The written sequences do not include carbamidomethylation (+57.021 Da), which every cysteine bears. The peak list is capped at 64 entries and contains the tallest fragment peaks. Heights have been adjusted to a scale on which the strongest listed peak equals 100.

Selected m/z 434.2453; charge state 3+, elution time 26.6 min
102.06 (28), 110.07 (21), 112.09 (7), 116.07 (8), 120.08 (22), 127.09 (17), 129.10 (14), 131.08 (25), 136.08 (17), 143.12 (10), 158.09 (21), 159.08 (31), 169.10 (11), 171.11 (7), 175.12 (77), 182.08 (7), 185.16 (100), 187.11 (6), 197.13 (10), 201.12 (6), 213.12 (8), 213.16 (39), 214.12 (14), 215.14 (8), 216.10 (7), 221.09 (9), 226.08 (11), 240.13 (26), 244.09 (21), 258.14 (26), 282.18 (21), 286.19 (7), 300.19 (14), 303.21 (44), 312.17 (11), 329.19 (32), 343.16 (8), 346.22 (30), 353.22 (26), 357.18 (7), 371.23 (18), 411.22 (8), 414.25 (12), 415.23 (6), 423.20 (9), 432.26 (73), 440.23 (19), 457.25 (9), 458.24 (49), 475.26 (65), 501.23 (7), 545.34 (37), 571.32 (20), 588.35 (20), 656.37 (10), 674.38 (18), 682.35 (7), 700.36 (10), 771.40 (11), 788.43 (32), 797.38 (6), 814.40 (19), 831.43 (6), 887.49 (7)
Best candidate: LVSAVNEIEK[Carbamyl]R
Match confidence: 65%
Lower-ranked matches: something unlisted 35%
Neutral mass: 1299.714 Da
Assigned peaks:
102.06	imm E
112.09	imm R-NH3
131.08	int(SA-CO)
143.12	int(AV-CO)
158.09	y1-NH3
159.08	int(SA)
169.10	int(VS-H2O)
171.11	int(AV)
175.12	y1
185.16	a2
187.11	int(VS)
213.16	b2
214.12	int(VN)
216.10	int(NE-CO)
226.08	int(NE-H2O)
240.13	int(VSA-H2O)
244.09	int(NE)
258.14	int(VSA)
282.18	b3-H2O
300.19	b3
329.19	y2-NH3
343.16	int(VNE)
346.22	y2
353.22	b4-H2O
357.18	int(NEI)
371.23	b4
457.25	y3-H2O
458.24	y3-NH3
475.26	y3
571.32	y4-NH3
588.35	y4
700.36	y5-NH3
814.40	y6-NH3
831.43	y6

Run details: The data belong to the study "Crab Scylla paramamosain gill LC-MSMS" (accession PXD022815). The specimen is from Scylla paramamosain. Label-free proteomics of mud crab gills to study responses to low (5 ppt) and high (33 ppt) salinity compared with 25 ppt control, after 6 hours and 10 days of exposure. Three individuals per group were sampled. The digestion used trypsin. Instrument and fragmentation method: Orbitrap Fusion Lumos, HCD.